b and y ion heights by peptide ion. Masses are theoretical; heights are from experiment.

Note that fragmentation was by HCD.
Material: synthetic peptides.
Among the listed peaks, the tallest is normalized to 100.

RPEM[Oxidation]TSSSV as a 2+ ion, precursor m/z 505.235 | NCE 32
118.0863 : 67 "y(1)" / 205.1183 : 100 "y(2)" / 254.1611 : 23 "b(2)" / 265.6232 : 4 "b(4) 2+" / 292.1503 : 11 "y(3)" / 316.1471 : 12 "b(5) 2+" / 359.6631 : 11 "b(6) 2+" / 383.2037 : 12 "b(3)" / 446.6951 : 7 "b(8) 2+" / 530.2391 : 29 "b(4)"
631.2868 : 50 "b(5)" / 718.3188 : 83 "b(6)" / 805.3509 : 94 "b(7)" / 892.3829 : 74 "b(8)"

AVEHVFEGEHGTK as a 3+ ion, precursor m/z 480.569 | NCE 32
147.1128 : 20 "y(1)" / 171.1128 : 61 "b(2)" / 221.6241 : 27 "y(4) 2+" / 248.1605 : 10 "y(2)" / 286.1454 : 2 "y(5) 2+" / 300.1554 : 4 "b(3)" / 305.1819 : 45 "y(3)" / 314.6561 : 27 "y(6) 2+" / 379.1774 : 3 "y(7) 2+" / 435.2112 : 1 "b(8) 2+"
437.2143 : 35 "b(4)" / 442.2408 : 54 "y(4)" / 452.7116 : 20 "y(8) 2+" / 502.2458 : 16 "y(9) 2+" / 536.2827 : 35 "b(5)" / 568.2620 : 8 "b(10) 2+" / 570.7753 : 75 "y(10) 2+" / 571.2834 : 61 "y(5)" / 596.7727 : 7 "b(11) 2+" / 628.3049 : 76 "y(6)"
635.2966 : 52 "y(11) 2+" / 647.2966 : 4 "b(12) 2+" / 683.3511 : 16 "b(6)" / 684.8307 : 25 "y(12) 2+" / 757.3475 : 48 "y(7)" / 812.3937 : 6 "b(7)" / 869.4152 : 9 "b(8)" / 904.4159 : 100 "y(8)" / 998.4578 : 7 "b(9)" / 1003.4843 : 50 "y(9)"
1140.5432 : 2 "y(10)"

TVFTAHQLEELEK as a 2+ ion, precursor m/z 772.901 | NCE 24
147.1128 : 10 "y(1)" / 201.1234 : 18 "b(2)" / 276.1554 : 9 "y(2)" / 348.1918 : 6 "b(3)" / 389.2395 : 8 "y(3)" / 449.2395 : 5 "b(4)" / 513.2667 : 8 "y(8) 2+" / 518.2820 : 9 "y(4)" / 520.2766 : 4 "b(5)" / 548.7853 : 5 "y(9) 2+"
578.7853 : 6 "b(10) 2+" / 599.3091 : 16 "y(10) 2+" / 635.3273 : 1 "b(11) 2+" / 647.3246 : 5 "y(5)" / 657.3355 : 10 "b(6)" / 672.8433 : 100 "y(11) 2+" / 699.8486 : 2 "b(12) 2+" / 722.3776 : 8 "y(12) 2+" / 760.4087 : 8 "y(6)" / 785.3940 : 8 "b(7)"
888.4673 : 14 "y(7)" / 898.4781 : 5 "b(8)" / 1025.5262 : 35 "y(8)" / 1027.5208 : 9 "b(9)" / 1096.5634 : 16 "y(9)" / 1156.5634 : 13 "b(10)" / 1197.6110 : 17 "y(10)" / 1269.6473 : 12 "b(11)" / 1344.6794 : 20 "y(11)" / 1398.6899 : 15 "b(12)"

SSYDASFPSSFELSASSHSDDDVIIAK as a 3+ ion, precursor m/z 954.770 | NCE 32
147.1128 : 17 "y(1)" / 175.0713 : 20 "b(2)" / 218.1499 : 43 "y(2)" / 331.2340 : 36 "y(3)" / 444.3181 : 15 "y(4)" / 453.1616 : 26 "b(4)" / 524.1987 : 10 "b(5)" / 543.3865 : 9 "y(5)" / 917.4469 : 10 "y(17) 2+" / 960.9629 : 12 "y(18) 2+"
975.4993 : 15 "y(9)" / 1004.4789 : 12 "y(19) 2+" / 1053.0052 : 100 "y(20) 2+" / 1112.5582 : 13 "y(10)" / 1126.5396 : 15 "y(21) 2+" / 1170.0555 : 13 "y(22) 2+" / 1263.0875 : 10 "y(24) 2+" / 1286.6223 : 20 "y(12)" / 1357.6594 : 24 "y(13)" / 1444.6914 : 23 "y(14)"
1557.7755 : 15 "y(15)"

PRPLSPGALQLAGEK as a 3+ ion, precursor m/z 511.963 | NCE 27
147.1128 : 7 "y(1)" / 232.6526 : 2 "b(4) 2+" / 254.1611 : 11 "b(2)" / 259.1526 : 1 "y(5) 2+" / 276.1686 : 12 "b(5) 2+" / 323.1819 : 8 "y(6) 2+" / 324.6950 : 9 "b(6) 2+" / 333.1768 : 19 "y(3)" / 353.2057 : 29 "b(7) 2+" / 379.7240 : 25 "y(7) 2+"
388.7243 : 72 "b(8) 2+" / 404.2140 : 33 "y(4)" / 415.2425 : 3 "y(8) 2+" / 445.2664 : 31 "b(9) 2+" / 464.2980 : 12 "b(4)" / 492.2797 : 100 "y(10) 2+" / 509.2956 : 31 "b(10) 2+" / 517.2980 : 57 "y(5)" / 535.7957 : 5 "y(11) 2+" / 551.3300 : 71 "b(5)"
565.8376 : 11 "b(11) 2+" / 601.3562 : 4 "b(12) 2+" / 629.8669 : 1 "b(13) 2+" / 640.8641 : 2 "y(13) 2+" / 645.3566 : 68 "y(6)" / 694.3882 : 3 "b(14) 2+" / 705.4042 : 28 "b(7)" / 718.9146 : 1 "y(14) 2+" / 758.4407 : 36 "y(7)" / 776.4413 : 63 "b(8)"
829.4778 : 11 "y(8)" / 886.4993 : 22 "y(9)" / 889.5254 : 13 "b(9)" / 983.5520 : 7 "y(10)" / 1017.5840 : 3 "b(10)"